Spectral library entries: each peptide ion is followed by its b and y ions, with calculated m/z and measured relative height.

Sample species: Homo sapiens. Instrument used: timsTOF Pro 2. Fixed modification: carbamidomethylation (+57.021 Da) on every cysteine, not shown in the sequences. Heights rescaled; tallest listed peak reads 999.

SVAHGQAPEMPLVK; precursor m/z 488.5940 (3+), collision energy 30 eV
651.321 : 999 <b7>
587.359 : 731 <y5>
407.231 : 667 <y7++>
716.401 : 634 <y6>
456.318 : 612 <y4>
246.181 : 604 <y2>
580.284 : 565 <b6>
258.145 : 553 <b3>
639.337 : 472 <y12++>
813.454 : 463 <y7>
1008.457 : 455 <b10>
535.289 : 417 <y10++>
884.491 : 417 <y8>
1069.571 : 387 <y10>
452.225 : 383 <b5>
395.204 : 349 <b4>
877.416 : 340 <b9>
1012.550 : 340 <y9>

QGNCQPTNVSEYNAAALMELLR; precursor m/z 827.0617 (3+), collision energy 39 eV
588.219 : 999 <b5>
946.483 : 956 <y17++>
551.308 : 786 <y10++>
987.566 : 656 <y9>
916.528 : 652 <y8>
774.454 : 613 <y6>
999.431 : 600 <b9>
460.161 : 591 <b4>
845.491 : 573 <y7>
288.203 : 560 <y2>
530.330 : 495 <y4>
900.363 : 452 <b8>
661.370 : 408 <y5>
786.320 : 400 <b7>
1147.549 : 387 <y20++>
1215.506 : 356 <b11>
1101.609 : 326 <y10>

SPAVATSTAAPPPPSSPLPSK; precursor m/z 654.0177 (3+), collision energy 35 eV
331.198 : 999 <y3>
715.362 : 873 <b8>
587.827 : 806 <y12++>
812.451 : 782 <y8>
552.308 : 764 <y11++>
715.398 : 734 <y7>
426.235 : 728 <b5>
541.334 : 722 <y5>
355.198 : 680 <b4>
234.145 : 656 <y2>
614.314 : 590 <b7>
857.436 : 566 <b10>
1103.609 : 559 <y11>
786.399 : 397 <b9>
909.504 : 379 <y9>
1006.557 : 373 <y10>
888.481 : 175 <y19++>

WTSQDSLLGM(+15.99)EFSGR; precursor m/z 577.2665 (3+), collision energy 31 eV
466.241 : 999 <y4>
912.424 : 951 <y8>
595.283 : 944 <y5>
818.368 : 835 <b7>
742.319 : 814 <y6>
614.287 : 753 <y11++>
799.340 : 520 <y7>

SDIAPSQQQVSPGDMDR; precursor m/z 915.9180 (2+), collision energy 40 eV
777.320 : 999 <y7>
1141.548 : 643 <b11>
827.389 : 493 <b8>
690.288 : 486 <y6>
1004.447 : 390 <y9>

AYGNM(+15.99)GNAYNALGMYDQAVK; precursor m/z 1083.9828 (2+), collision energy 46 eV
406.172 : 999 <b4>
795.309 : 993 <b8>
560.304 : 936 <y5>
553.208 : 752 <b5>
1209.593 : 734 <y11>
445.277 : 721 <y4>
1443.694 : 715 <y13>
610.229 : 696 <b6>
1372.657 : 670 <y12>
724.272 : 588 <b7>
911.429 : 576 <y8>
854.408 : 550 <y7>
1143.452 : 512 <b11>
723.367 : 506 <y6>
1256.536 : 500 <b12>
1095.550 : 424 <y10>
958.372 : 417 <b9>
1024.513 : 398 <y9>
1072.415 : 329 <b10>

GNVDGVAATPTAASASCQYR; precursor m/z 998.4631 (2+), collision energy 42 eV
785.379 : 999 <b9>
542.257 : 951 <b6>
871.373 : 754 <y7>
1454.669 : 754 <y14>
942.410 : 736 <y8>
684.331 : 682 <b8>
613.294 : 598 <b7>
1211.547 : 598 <y11>
1013.447 : 568 <y9>
784.341 : 490 <y6>
1212.585 : 473 <b14>
713.304 : 419 <y5>
1312.595 : 401 <y12>
1054.516 : 383 <b12>
1383.632 : 311 <y13>

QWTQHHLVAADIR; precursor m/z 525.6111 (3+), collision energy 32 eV
545.304 : 999 <y5>
644.373 : 856 <y6>
288.203 : 853 <y2>
894.516 : 574 <y8>
474.267 : 380 <y4>
516.291 : 283 <y9++>
630.844 : 258 <y11++>
447.761 : 240 <y8++>
681.310 : 231 <b5>
403.230 : 221 <y3>
818.369 : 209 <b6>
1031.574 : 191 <y9>
580.320 : 161 <y10++>
416.193 : 160 <b3>
757.457 : 157 <y7>
644.315 : 130 <b11++>
931.453 : 103 <b7>

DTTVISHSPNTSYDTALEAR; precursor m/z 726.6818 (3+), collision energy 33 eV
660.367 : 999 <y6>
775.394 : 770 <y7>
702.326 : 745 <b13++>
421.206 : 687 <b8++>
559.320 : 651 <y5>
759.839 : 617 <b14++>
246.156 : 599 <y2>
881.424 : 571 <y16++>
620.794 : 550 <y11++>
330.687 : 532 <y6++>
513.249 : 532 <y9++>
488.283 : 516 <y4>
824.882 : 504 <y15++>
563.772 : 449 <y10++>
388.201 : 446 <y7++>
669.320 : 434 <y12++>
930.958 : 416 <y17++>
526.754 : 400 <b10++>
577.278 : 382 <b11++>
417.198 : 367 <b4>
754.373 : 364 <b7>
1025.490 : 336 <y9>
530.282 : 333 <b5>
781.366 : 333 <y14++>
318.130 : 321 <b3>
1126.537 : 321 <y10>
617.314 : 293 <b6>
375.199 : 287 <y3>
938.458 : 281 <y8>
810.363 : 241 <b15++>
1240.580 : 232 <y11>
1153.548 : 165 <b11>
841.405 : 122 <b8>
981.482 : 107 <y18++>
1052.501 : 107 <b10>

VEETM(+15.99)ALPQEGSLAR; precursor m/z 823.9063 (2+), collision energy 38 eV
503.294 : 999 <y5>
970.532 : 941 <y9>
632.336 : 896 <y6>
857.448 : 775 <y8>
1144.519 : 597 <b10>
1289.652 : 488 <y12>
790.365 : 454 <b7>
677.281 : 448 <b6>

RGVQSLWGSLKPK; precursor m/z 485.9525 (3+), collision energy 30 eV
528.289 : 999 <b5>
629.398 : 552 <y6>
815.477 : 438 <y7>
641.373 : 399 <b6>
313.198 : 343 <b3>
441.257 : 250 <b4>
244.166 : 249 <y2>
486.257 : 218 <b9++>
572.377 : 197 <y5>
971.506 : 195 <b9>
827.452 : 153 <b7>
485.345 : 148 <y4>
408.242 : 143 <y7++>
414.230 : 137 <b7++>
572.330 : 129 <y10++>
884.474 : 112 <b8>
372.261 : 83 <y3>

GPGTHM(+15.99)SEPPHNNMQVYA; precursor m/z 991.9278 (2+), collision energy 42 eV
813.320 : 999 <b8>
597.245 : 896 <b6>
976.431 : 840 <y8>
725.329 : 801 <y6>
1007.425 : 729 <b10>
1073.483 : 706 <y9>
684.277 : 476 <b7>